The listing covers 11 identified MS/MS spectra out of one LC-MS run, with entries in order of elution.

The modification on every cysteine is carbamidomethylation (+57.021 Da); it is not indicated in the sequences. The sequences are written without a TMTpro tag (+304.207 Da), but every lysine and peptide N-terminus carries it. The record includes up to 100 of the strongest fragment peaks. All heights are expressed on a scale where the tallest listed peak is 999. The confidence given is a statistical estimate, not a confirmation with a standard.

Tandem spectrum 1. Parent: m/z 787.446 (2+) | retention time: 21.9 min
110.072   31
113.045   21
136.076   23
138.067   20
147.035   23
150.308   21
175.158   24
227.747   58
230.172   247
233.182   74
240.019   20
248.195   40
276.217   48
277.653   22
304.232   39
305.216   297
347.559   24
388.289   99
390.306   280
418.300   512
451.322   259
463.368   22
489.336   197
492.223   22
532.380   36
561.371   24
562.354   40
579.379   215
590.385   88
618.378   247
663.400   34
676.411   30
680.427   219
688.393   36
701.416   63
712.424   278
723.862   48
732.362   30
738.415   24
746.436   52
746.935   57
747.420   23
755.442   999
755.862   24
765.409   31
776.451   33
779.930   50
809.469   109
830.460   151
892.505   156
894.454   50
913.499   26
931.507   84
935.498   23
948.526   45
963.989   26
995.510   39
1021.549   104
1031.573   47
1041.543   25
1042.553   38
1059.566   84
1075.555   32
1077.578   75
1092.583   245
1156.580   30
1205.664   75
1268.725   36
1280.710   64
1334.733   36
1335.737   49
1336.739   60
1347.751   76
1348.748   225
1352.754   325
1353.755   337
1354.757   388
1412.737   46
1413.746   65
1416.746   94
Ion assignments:
- 451.322: y1 +K
- 579.379: y2 +Q
- 680.427: y3 +T
- 809.469: y4 +E
- 1156.580: y7 +AEM(ox)
- 418.300: b1 +I
- 489.336: b2 +A
- 618.378: b3 +E
- 765.409: b4 +M(ox)
- 894.454: b5 +E
- 995.510: b6 +T
- 561.371: y2-18
- 562.354: y2-17
- 663.400: y3-17
- 892.505: y5-64
- 1021.549: y6-64
- 1092.583: y7-64
- 701.416: b4-64
- 830.460: b5-64
- 931.507: b6-64
- 1059.566: b7-64
- 390.306: a1
- 590.385: a3
- 755.442: p-64^2+
- 305.216: tag ion
Peptide call: IAEM(ox)ETQK
Confidence: 99%
Molecular formula: C55[13C]14H118N12[15N]4O22S | Matched intensity: 54% | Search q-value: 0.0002

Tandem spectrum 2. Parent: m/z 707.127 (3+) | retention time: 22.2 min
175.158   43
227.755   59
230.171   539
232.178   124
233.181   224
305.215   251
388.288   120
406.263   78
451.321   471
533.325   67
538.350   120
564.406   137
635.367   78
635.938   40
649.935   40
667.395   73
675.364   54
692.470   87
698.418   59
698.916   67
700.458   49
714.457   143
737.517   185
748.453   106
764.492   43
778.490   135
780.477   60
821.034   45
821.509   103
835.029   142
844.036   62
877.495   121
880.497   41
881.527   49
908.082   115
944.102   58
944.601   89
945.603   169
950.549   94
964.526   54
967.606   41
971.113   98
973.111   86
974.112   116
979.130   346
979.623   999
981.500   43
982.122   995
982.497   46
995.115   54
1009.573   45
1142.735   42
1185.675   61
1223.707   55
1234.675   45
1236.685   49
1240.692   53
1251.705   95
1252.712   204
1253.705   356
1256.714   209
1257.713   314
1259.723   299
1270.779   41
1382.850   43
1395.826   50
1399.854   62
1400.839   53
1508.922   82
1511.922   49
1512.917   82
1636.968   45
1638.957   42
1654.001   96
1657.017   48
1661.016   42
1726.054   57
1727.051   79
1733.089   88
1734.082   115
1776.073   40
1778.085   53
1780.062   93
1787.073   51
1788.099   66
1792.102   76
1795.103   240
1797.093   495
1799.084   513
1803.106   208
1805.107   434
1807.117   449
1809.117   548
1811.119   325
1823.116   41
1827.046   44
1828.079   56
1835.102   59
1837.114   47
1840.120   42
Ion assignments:
- 451.321: y1 +K
- 564.406: y2 +L
- 692.470: y3 +Q
- 821.509: y4 +E
- 950.549: y5 +E
- 1382.850: y6 +K
- 737.517: b1 +K
- 649.935: b3^2+ +KE
- 714.457: b4^2+ +E
- 778.490: b5^2+ +Q
- 835.029: b6^2+ +L
- 305.215: tag ion
Peptide call: KKEEQLK
Confidence: 90%
Molecular formula: C71[13C]28H171N15[15N]8O25 | Matched intensity: 13% | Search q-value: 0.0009

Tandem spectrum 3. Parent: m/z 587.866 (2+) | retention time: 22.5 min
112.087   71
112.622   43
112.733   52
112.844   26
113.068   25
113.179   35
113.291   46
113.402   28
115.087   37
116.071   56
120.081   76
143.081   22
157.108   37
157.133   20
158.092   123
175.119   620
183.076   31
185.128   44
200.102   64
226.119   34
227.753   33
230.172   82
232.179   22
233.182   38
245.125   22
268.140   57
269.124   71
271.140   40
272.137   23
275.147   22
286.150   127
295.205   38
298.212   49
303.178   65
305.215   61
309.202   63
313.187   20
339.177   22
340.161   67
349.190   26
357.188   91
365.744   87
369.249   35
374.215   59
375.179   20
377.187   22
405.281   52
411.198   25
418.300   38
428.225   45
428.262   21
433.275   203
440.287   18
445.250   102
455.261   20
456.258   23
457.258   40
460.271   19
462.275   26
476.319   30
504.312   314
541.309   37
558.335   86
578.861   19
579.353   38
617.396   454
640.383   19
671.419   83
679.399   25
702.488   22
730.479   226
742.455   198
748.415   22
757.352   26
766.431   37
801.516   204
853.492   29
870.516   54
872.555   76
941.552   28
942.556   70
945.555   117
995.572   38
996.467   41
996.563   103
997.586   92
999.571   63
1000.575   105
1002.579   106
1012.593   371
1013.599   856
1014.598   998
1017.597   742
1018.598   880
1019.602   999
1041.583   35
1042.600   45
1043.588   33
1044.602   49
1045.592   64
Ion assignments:
- 175.119: y1 +R
- 303.178: y2 +Q
- 374.215: y3 +A
- 445.250: y4 +A
- 558.335: y5 +L
- 671.419: y6 +I
- 742.455: y7 +A
- 433.275: b1 +Q
- 504.312: b2 +A
- 617.396: b3 +I
- 730.479: b4 +L
- 801.516: b5 +A
- 872.555: b6 +A
- 157.108: y1-18
- 158.092: y1-17
- 286.150: y2-17
- 357.188: y3-17
- 428.225: y4-17
- 541.309: y5-17
- 405.281: a1
- 476.319: a2
- 702.488: a4
- 578.861: p-18^2+
- 579.353: p-17^2+
- 271.140: internal AAQ
- 298.212: internal AIL
- 369.249: internal AILA
- 112.087: immonium R-17
- 305.215: tag ion
Peptide call: QAILAAQR
Confidence: 99%
Molecular formula: C45[13C]7H92N14[15N]2O14 | Matched intensity: 32% | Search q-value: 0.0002

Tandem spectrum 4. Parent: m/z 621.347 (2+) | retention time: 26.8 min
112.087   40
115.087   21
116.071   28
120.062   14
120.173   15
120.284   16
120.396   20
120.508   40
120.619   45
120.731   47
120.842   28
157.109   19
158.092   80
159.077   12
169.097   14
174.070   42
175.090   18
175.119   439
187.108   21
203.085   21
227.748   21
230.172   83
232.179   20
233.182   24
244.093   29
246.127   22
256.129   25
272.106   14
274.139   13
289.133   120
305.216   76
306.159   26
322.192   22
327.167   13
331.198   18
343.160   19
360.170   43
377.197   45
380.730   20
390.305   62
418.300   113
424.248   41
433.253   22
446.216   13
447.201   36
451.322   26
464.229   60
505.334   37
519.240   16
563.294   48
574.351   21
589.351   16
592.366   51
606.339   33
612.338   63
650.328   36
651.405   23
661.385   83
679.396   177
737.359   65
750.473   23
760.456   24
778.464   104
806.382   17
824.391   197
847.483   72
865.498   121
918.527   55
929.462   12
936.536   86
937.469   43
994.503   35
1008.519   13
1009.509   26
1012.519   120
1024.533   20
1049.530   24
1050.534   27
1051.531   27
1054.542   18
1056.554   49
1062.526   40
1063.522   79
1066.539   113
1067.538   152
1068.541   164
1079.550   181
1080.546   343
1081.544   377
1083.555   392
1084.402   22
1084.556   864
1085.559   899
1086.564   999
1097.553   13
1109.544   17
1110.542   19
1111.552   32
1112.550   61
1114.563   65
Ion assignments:
- 175.119: y1 +R
- 306.159: y2 +M
- 377.197: y3 +A
- 464.229: y4 +S
- 563.294: y5 +V
- 650.328: y6 +S
- 737.359: y7 +S
- 824.391: y8 +S
- 418.300: b1 +L
- 505.334: b2 +S
- 592.366: b3 +S
- 679.396: b4 +S
- 778.464: b5 +V
- 865.498: b6 +S
- 936.536: b7 +A
- 157.109: y1-18
- 158.092: y1-17
- 289.133: y2-17
- 360.170: y3-17
- 446.216: y4-18
- 447.201: y4-17
- 806.382: y8-18
- 574.351: b3-18
- 661.385: b4-18
- 760.456: b5-18
- 847.483: b6-18
- 918.527: b7-18
- 390.305: a1
- 750.473: a5
- 612.338: p-18^2+
- 256.129: internal SSV-18
- 274.139: internal SSV
- 112.087: immonium R-17
- 305.216: tag ion
Peptide call: LSSSVSAMR
Confidence: 99%
Molecular formula: C45[13C]7H93N13[15N]2O17S | Matched intensity: 29% | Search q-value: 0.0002

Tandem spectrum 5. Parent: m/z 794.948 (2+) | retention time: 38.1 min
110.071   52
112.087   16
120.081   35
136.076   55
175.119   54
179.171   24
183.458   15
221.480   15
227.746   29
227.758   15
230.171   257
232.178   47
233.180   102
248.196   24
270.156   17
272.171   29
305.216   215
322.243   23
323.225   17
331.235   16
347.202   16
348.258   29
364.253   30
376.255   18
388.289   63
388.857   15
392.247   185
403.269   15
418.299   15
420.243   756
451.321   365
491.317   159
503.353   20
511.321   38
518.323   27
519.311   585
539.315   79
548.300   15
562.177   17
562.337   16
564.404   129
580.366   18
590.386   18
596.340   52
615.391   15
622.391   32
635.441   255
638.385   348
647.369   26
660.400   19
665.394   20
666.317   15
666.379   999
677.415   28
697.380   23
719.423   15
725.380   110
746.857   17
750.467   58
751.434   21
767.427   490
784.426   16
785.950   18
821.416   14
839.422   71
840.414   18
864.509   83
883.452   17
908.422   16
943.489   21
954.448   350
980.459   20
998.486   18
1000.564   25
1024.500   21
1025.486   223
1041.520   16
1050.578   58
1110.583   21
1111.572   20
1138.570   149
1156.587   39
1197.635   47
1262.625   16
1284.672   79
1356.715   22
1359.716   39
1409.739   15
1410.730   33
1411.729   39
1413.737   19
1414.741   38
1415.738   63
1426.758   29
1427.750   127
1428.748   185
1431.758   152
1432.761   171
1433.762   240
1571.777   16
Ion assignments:
- 451.321: y1 +K
- 564.404: y2 +L
- 635.441: y3 +A
- 750.467: y4 +D
- 864.509: y5 +N
- 1050.578: y7 +GE
- 1197.635: y8 +F
- 392.247: b1 +S
- 539.315: b2 +F
- 596.340: b3 +G
- 725.380: b4 +E
- 839.422: b5 +N
- 954.448: b6 +D
- 1025.486: b7 +A
- 1138.570: b8 +L
- 821.416: b5-18
- 364.253: a1
- 511.321: a2
- 697.380: a4
- 1110.583: a8
- 120.081: immonium F
- 305.216: tag ion
Peptide call: SFGENDALK
Confidence: 99%
Molecular formula: C58[13C]14H115N13[15N]4O22 | Matched intensity: 29% | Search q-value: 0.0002

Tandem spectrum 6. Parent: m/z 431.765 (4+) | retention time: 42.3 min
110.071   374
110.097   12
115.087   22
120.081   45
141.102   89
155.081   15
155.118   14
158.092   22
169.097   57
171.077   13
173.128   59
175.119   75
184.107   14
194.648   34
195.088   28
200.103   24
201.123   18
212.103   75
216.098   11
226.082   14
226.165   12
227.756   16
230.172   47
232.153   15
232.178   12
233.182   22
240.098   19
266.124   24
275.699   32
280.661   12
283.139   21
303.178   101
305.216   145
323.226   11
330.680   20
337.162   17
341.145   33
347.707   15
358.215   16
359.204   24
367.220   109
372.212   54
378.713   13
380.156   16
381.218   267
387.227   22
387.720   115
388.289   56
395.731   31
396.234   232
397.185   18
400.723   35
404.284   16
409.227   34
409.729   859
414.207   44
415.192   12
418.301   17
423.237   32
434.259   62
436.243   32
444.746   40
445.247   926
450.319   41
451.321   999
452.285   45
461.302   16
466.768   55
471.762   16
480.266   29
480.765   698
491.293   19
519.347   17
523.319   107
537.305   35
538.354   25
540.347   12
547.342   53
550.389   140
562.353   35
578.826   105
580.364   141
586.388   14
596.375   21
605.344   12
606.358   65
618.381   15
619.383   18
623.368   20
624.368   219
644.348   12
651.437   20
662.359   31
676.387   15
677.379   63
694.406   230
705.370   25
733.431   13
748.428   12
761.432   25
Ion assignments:
- 451.321: y1 +K
- 226.165: y1^2+
- 550.389: y2 +V
- 275.699: y2^2+
- 651.437: y3 +T
- 452.285: b1 +F
- 523.319: b2 +A
- 624.368: b3 +T
- 761.432: b4 +H
- 381.218: b4^2+
- 409.729: b5^2+ +G
- 445.247: b6^2+ +A
- 480.765: b7^2+ +A
- 537.305: b8^2+ +L
- 606.358: b3-18
- 372.212: b4-18^2+
- 400.723: b5-18^2+
- 436.243: b6-18^2+
- 471.762: b7-18^2+
- 578.826: b9-18^2+
- 596.375: a3
- 733.431: a4
- 173.128: internal TV-28
- 195.088: internal HG
- 200.103: internal GAA
- 201.123: internal TV
- 266.124: internal HGA
- 337.162: internal HGAA
- 110.071: immonium H
- 120.081: immonium F
- 305.216: tag ion
Peptide call: FATHGAALTVK
Confidence: 99%
Molecular formula: C67[13C]14H132N16[15N]4O20 | Matched intensity: 68% | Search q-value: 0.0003

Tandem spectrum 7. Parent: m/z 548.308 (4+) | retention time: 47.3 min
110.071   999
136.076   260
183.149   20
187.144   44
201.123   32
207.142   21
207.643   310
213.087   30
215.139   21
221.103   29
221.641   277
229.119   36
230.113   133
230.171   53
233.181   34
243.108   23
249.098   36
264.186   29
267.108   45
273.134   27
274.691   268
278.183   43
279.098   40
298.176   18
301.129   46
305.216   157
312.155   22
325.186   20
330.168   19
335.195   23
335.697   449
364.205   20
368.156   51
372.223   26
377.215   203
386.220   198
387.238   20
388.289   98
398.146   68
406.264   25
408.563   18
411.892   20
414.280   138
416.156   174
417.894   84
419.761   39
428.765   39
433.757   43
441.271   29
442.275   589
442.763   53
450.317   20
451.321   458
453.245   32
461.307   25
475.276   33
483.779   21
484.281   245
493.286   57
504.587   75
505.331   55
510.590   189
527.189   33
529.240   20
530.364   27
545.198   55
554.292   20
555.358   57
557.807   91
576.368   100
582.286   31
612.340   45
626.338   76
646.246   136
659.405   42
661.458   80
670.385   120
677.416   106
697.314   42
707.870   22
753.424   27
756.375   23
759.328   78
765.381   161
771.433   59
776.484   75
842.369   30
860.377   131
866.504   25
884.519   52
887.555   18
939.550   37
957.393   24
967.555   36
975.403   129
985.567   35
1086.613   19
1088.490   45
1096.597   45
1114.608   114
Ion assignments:
- 451.321: y1 +K
- 274.691: y2^2+ +P
- 661.458: y3 +I
- 776.484: y4 +D
- 939.550: y5 +Y
- 442.275: b1 +H
- 221.641: b1^2+
- 555.358: b2 +L
- 278.183: b2^2+
- 670.385: b3 +D
- 335.697: b3^2+
- 771.433: b4 +T
- 386.220: b4^2+
- 884.519: b5 +L
- 442.763: b5^2+
- 985.567: b6 +T
- 493.286: b6^2+
- 1114.608: b7 +E
- 557.807: b7^2+
- 626.338: b8^2+ +H
- 417.894: b8^3+
- 707.870: b9^2+ +Y
- 765.381: b10^2+ +D
- 510.590: b10^3+
- 530.364: y2-18
- 753.424: b4-18
- 377.215: b4-18^2+
- 866.504: b5-18
- 433.757: b5-18^2+
- 967.555: b6-18
- 484.281: b6-18^2+
- 1096.597: b7-18
- 756.375: b10-18^2+
- 414.280: a1
- 1086.613: a7
- 187.144: internal TL-28
- 201.123: internal LD-28
- 215.139: internal TL
- 229.119: internal LD
- 249.098: internal EH-18
- 267.108: internal EH
- 273.134: internal HY-28
- 279.098: internal YD
- 301.129: internal HY
- 312.155: internal LDT-18
- 330.168: internal LDT
- 368.156: internal TEH
- 416.156: internal HYD
- 529.240: internal HYDI
- 545.198: internal EHYD
- 110.071: immonium H
- 136.076: immonium Y
- 305.216: tag ion
Peptide call: HLDTLTEHYDIPK
Confidence: 99%
Molecular formula: C87[13C]14H158N20[15N]4O29 | Matched intensity: 73% | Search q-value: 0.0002

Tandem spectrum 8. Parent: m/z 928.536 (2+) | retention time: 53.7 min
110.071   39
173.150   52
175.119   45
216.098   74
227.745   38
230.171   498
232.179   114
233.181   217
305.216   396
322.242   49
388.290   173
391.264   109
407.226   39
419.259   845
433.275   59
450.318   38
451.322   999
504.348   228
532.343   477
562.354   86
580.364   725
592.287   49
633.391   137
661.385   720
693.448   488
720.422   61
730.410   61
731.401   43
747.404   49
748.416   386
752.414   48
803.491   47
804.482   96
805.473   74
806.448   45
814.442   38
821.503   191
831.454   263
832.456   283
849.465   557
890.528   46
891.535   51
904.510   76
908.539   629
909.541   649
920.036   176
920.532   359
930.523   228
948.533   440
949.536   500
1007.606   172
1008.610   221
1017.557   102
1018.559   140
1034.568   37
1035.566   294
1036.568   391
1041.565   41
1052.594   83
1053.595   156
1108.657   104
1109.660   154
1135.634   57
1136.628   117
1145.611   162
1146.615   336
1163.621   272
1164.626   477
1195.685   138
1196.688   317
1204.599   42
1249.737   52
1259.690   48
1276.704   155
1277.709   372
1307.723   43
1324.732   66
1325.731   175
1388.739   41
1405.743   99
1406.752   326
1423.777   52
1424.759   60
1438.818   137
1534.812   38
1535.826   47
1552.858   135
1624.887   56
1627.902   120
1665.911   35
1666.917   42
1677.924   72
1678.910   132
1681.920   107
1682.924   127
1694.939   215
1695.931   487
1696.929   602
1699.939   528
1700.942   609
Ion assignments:
- 451.322: y1 +K
- 580.364: y2 +E
- 693.448: y3 +I
- 821.503: y4 +Q
- 908.539: y5 +S
- 1007.606: y6 +V
- 1108.657: y7 +T
- 1195.685: y8 +S
- 1324.732: y9 +E
- 419.259: b1 +N
- 532.343: b2 +L
- 661.385: b3 +E
- 748.416: b4 +S
- 849.465: b5 +T
- 948.533: b6 +V
- 1035.566: b7 +S
- 1163.621: b8 +Q
- 1276.704: b9 +I
- 1405.743: b10 +E
- 562.354: y2-18
- 803.491: y4-18
- 804.482: y4-17
- 890.528: y5-18
- 730.410: b4-18
- 831.454: b5-18
- 930.523: b6-18
- 1017.557: b7-18
- 1145.611: b8-18
- 1259.690: b9-17
- 391.264: a1
- 504.348: a2
- 633.391: a3
- 720.422: a4
- 920.532: a6
- 1135.634: a8
- 216.098: internal SQ
- 305.216: tag ion
- 832.456: b5-18 isotope
- 891.535: y5-18 isotope
- 909.541: y5 isotope
- 949.536: b6 isotope
Peptide call: NLESTVSQIEK
Confidence: 99%
Molecular formula: C68[13C]14H140N16[15N]4O27 | Matched intensity: 57% | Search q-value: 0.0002

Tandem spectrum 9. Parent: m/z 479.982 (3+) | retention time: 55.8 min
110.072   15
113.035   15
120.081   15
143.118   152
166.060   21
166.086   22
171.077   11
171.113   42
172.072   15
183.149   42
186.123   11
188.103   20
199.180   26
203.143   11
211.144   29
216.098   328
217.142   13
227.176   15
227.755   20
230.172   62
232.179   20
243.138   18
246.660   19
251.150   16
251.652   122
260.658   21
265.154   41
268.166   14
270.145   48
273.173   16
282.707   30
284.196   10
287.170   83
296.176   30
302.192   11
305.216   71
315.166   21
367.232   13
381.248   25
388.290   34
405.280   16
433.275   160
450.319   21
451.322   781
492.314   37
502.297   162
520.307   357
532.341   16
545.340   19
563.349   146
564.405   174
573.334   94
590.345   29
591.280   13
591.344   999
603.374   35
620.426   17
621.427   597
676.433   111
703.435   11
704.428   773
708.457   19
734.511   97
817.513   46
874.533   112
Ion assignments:
- 451.322: y1 +K
- 564.405: y2 +L
- 282.707: y2^2+
- 621.427: y3 +G
- 734.511: y4 +L
- 433.275: b1 +Q
- 520.307: b2 +S
- 591.344: b3 +A
- 704.428: b4 +L
- 817.513: b5 +L
- 874.533: b6 +G
- 502.297: b2-18
- 573.334: b3-18
- 405.280: a1
- 492.314: a2
- 563.349: a3
- 676.433: a4
- 143.118: internal LG-28
- 171.113: internal LG
- 199.180: internal LL-28
- 227.176: internal LL
- 284.196: internal LLG
- 305.216: tag ion
Peptide call: QSALLGLK
Confidence: 99%
Molecular formula: C53[13C]14H118N12[15N]4O17 | Matched intensity: 78% | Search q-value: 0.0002

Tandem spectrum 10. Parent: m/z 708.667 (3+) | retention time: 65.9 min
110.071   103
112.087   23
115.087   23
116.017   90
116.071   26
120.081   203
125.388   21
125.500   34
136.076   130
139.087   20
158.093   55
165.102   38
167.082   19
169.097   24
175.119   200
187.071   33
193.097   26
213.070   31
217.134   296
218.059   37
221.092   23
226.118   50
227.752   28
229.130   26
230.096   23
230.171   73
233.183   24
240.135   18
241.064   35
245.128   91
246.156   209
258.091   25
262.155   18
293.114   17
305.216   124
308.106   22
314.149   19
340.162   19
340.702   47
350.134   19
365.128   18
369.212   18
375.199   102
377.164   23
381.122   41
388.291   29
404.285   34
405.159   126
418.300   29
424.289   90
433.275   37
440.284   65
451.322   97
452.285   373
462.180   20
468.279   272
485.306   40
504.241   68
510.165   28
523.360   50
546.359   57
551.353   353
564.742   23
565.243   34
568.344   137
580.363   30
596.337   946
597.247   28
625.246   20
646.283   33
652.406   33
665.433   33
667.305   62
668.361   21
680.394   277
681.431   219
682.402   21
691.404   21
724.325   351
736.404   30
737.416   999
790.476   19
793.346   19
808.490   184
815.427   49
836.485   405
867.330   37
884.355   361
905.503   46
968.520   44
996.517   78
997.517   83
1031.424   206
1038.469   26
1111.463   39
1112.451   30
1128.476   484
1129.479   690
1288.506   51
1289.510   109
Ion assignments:
- 175.119: y1 +R
- 246.156: y2 +A
- 375.199: y3 +E
- 504.241: y4 +E
- 667.305: y5 +Y
- 724.325: y6 +G
- 884.355: y7 +C
- 1031.424: y8 +F
- 1128.476: y9 +P
- 564.742: y9^2+
- 1288.506: y10 +C
- 452.285: b1 +F
- 551.353: b2 +V
- 680.394: b3 +E
- 737.416: b4 +G
- 836.485: b5 +V
- 996.517: b6 +C
- 158.093: y1-17
- 229.130: y2-17
- 867.330: y7-17
- 424.289: a1
- 523.360: a2
- 652.406: a3
- 808.490: a5
- 968.520: a6
- 187.071: internal EG
- 193.097: internal GY-28
- 217.134: internal PF-28
- 218.059: internal CG
- 221.092: internal GY
- 230.096: internal CP-28
- 245.128: internal PF
- 258.091: internal CP
- 293.114: internal YE
- 308.106: internal FC
- 350.134: internal GYE
- 365.128: internal FCG
- 381.122: internal CGY
- 405.159: internal CPF
- 462.180: internal PFCG
- 510.165: internal CGYE
- 625.246: internal PFCGY
- 112.087: immonium R-17
- 120.081: immonium F
- 136.076: immonium Y
- 305.216: tag ion
- 997.517: b6 isotope
Peptide call: FVEGVCPFCGYEEAR
Confidence: 99%
Molecular formula: C88[13C]7H139N21[15N]2O28S2 | Matched intensity: 62% | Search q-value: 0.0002

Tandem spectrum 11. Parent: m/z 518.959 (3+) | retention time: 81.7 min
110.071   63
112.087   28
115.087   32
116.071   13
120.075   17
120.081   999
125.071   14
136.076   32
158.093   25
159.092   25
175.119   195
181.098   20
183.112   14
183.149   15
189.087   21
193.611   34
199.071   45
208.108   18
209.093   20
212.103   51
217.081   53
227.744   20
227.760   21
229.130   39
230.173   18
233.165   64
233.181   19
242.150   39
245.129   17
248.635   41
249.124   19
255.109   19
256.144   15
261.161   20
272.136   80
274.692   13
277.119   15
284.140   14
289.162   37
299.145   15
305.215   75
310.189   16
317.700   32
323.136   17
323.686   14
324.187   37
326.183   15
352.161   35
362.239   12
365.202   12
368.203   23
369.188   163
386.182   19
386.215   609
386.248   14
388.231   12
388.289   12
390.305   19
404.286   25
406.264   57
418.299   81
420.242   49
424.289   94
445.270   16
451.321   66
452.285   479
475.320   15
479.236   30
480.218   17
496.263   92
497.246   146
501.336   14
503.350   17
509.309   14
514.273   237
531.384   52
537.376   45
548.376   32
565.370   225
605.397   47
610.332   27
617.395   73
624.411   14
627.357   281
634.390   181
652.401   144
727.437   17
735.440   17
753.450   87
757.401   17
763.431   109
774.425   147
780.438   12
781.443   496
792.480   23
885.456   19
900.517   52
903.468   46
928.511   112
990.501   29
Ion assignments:
- 175.119: y1 +R
- 289.162: y2 +N
- 386.215: y3 +P
- 193.611: y3^2+
- 514.273: y4 +Q
- 627.357: y5 +L
- 774.425: y6 +F
- 903.468: y7 +E
- 990.501: y8 +S
- 452.285: b1 +F
- 565.370: b2 +I
- 652.401: b3 +S
- 781.443: b4 +E
- 928.511: b5 +F
- 158.093: y1-17
- 272.136: y2-17
- 368.203: y3-18
- 369.188: y3-17
- 496.263: y4-18
- 497.246: y4-17
- 249.124: y4-17^2+
- 610.332: y5-17
- 757.401: y6-17
- 885.456: y7-18
- 634.390: b3-18
- 763.431: b4-18
- 424.289: a1
- 537.376: a2
- 753.450: a4
- 900.517: a5
- 189.087: internal SE-28
- 199.071: internal SE-18
- 212.103: internal PN
- 217.081: internal SE
- 233.165: internal FL-28
- 242.150: internal LQ
- 261.161: internal FL
- 277.119: internal EF
- 112.087: immonium R-17
- 120.081: immonium F
- 305.215: tag ion
Peptide call: FISEFLQPNR
Confidence: 99%
Molecular formula: C66[13C]7H112N16[15N]2O19 | Matched intensity: 79% | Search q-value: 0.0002

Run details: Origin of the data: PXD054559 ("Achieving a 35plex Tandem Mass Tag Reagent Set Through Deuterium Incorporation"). The analysed material came from Homo sapiens. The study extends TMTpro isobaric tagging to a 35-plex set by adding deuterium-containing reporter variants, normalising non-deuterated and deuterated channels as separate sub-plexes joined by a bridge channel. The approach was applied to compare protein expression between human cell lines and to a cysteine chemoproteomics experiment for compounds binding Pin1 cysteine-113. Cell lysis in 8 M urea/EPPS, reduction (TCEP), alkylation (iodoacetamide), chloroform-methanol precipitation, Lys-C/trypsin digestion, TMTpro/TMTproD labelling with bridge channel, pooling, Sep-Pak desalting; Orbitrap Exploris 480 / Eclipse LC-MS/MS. Experimental condition: material: cells. The proteins underwent trypsin digestion. Method used for fragmentation: HCD.